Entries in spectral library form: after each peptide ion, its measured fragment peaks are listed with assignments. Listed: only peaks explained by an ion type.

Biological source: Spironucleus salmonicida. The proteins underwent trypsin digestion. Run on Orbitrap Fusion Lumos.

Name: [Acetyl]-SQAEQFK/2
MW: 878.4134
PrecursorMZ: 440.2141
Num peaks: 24
120.080 25 F immonium
129.102 36 y1-H2O
130.086 18 y1-NH3
147.112 31 y1
183.076 18 internal AE-H2O
200.103 4 internal QA
201.086 15 internal AE
240.097 61 b2-H2O
241.081 4 b2-NH3
258.107 18 b2
276.167 4 y2-H2O
294.180 47 y2
311.133 7 b3-H2O
312.117 11 b3-NH3
329.143 27 b3
366.686 57 y6-H2O²⁺
404.227 23 y3-H2O
405.210 36 y3-NH3
422.237 21 y3
533.266 22 y4-H2O
551.280 34 y4
622.316 100 y5
733.347 41 y6-NH3
750.372 11 y6
How sure: 99%

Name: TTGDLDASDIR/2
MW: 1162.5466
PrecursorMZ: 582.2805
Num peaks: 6
159.076 6 internal TG
288.202 27 y2
561.298 23 y5
676.322 48 y6
789.406 30 y7
961.456 100 y9
How sure: 99%